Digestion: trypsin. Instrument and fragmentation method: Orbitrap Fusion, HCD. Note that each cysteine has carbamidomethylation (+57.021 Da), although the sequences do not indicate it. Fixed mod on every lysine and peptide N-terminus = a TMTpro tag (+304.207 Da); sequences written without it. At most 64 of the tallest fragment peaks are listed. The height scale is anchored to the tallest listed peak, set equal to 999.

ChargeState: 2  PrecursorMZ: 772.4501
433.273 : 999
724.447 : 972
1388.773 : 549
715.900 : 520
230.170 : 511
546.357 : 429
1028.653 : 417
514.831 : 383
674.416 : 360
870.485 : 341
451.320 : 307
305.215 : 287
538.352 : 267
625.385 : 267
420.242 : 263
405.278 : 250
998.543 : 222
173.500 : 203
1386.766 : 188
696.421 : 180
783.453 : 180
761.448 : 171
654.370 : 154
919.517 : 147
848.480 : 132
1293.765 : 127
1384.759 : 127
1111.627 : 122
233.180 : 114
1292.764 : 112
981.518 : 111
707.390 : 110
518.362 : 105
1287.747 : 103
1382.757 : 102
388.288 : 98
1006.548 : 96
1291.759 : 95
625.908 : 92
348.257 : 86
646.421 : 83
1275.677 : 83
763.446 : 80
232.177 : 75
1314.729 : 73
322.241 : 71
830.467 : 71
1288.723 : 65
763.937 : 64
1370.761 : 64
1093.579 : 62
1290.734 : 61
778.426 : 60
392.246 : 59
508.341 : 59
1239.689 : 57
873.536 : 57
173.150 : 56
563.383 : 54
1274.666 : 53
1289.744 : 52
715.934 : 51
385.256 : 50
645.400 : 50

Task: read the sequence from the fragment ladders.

Precursor (2+) at m/z 772.4501: neutral mass 1542.886 Da.

y ions read from the C-terminal end; the starting point is water plus a proton (19.018):
y1 451.320: +432.302 = K(+304.21)
y2 538.352: +87.032 = S
y3 625.385: +87.033 = S
y4 696.421: +71.036 = A
y5 783.453: +87.032 = S
y6 870.485: +87.032 = S
y7 998.543: +128.058 = Q
y8 1111.627: +113.084 = L/I
The last y ion falls 432.27 short of MH+, which corresponds to Q with the terminal +304.21

b fragments, read from the N-terminus, starting with one proton (1.007):
b1 433.273: +432.266 = Q with the terminal +304.21
b2 546.357: +113.084 = L/I
b3 674.416: +128.059 = Q
b4 761.448: +87.032 = S
b5 848.480: +87.032 = S
b6 919.517: +71.037 = A
b7 1006.548: +87.031 = S
b8 1093.579: +87.031 = S
From the last b ion to the whole peptide (MH+, less water): 432.30 = K(+304.21)

Peptide: QIQSSASSK | calculated mass: 1542.886 Da. Note that the steps do not separate L from I.

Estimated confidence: very high
What each peak is: 451.320 y1 | 538.352 y2 | 625.385 y3 | 696.421 y4 | 783.453 y5 | 870.485 y6 | 998.543 y7 | 1111.627 y8 | 433.273 b1 | 546.357 b2 | 674.416 b3 | 761.448 b4 | 848.480 b5 | 919.517 b6 | 1006.548 b7 | 1093.579 b8 | 981.518 y7-NH3 | 830.467 b5-H2O | 405.278 a1 | 518.362 a2 | 646.421 a3 | 763.446 precursor-H2O++ | 763.937 precursor-NH3++ | 305.215 whole tag